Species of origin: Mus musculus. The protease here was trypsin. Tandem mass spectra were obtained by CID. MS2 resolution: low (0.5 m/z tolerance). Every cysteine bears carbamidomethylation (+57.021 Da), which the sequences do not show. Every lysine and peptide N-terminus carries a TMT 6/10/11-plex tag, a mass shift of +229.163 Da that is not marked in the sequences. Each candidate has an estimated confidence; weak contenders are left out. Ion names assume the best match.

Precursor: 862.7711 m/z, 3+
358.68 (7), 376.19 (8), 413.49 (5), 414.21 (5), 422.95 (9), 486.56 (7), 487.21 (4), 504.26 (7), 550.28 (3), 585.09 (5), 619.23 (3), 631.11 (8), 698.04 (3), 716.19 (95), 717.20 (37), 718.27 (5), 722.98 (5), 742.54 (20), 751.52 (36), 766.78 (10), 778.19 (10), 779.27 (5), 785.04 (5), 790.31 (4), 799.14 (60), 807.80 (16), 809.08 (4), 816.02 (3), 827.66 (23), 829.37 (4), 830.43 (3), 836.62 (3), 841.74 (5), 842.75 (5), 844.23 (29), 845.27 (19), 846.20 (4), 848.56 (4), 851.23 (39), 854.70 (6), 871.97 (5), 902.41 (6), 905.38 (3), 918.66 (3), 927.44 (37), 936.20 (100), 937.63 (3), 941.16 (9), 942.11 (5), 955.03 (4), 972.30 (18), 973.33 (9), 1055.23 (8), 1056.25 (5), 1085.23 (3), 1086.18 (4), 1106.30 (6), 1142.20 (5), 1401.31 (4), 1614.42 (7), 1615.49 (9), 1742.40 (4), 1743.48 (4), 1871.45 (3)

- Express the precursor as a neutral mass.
  Subtract 1.00728 from the m/z and multiply the result by 3: 2585.291 Da.

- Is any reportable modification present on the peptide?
  Nope.

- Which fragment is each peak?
  y1 +K 376.19 | y2 +Q 504.26 | y3 +D 619.23 | y4 +P 716.19 | y4^2+ 358.68 | y5 +Q 844.23 | y5^2+ 422.95 | y6 +Q 972.30 | y6^2+ 486.56 | y12^2+ 766.78 | b4 631.11 | b5 +F 778.19 | b6 +Y 941.16 | b7 +N 1055.23 | b8 +S 1142.20 | b12^2+ 751.52 | b13 +L 1614.42 | b13^2+ 807.80 | b15^2+ +QQ 936.20 | b13-H2O^2+ 799.14 | b12-H2O^2+ or b12-NH3^2+ 742.54 | y4 iso1 717.20 | b5 iso1 779.27 | y5 iso1 845.27 | b6 iso1 942.11 | y6 iso1 973.33 | b7 iso1 1056.25

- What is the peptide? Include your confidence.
  SGAWFYNSGSNTLQQPDQK
Confidence: firm

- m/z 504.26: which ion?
  At m/z 504.26 the ion is y2, which denotes the last 2 residues (QK), charge 1+.

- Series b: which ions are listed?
  b4, b5, b6, b7, b8, b12, b13 and b15.

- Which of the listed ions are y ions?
  y1, y2, y3, y4, y5, y6 and y12.

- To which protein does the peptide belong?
  Regulating synaptic membrane exocytosis protein 2 (Rims2, Q9EQZ7), residues 187 to 205; number of other genes with the same peptide: 1.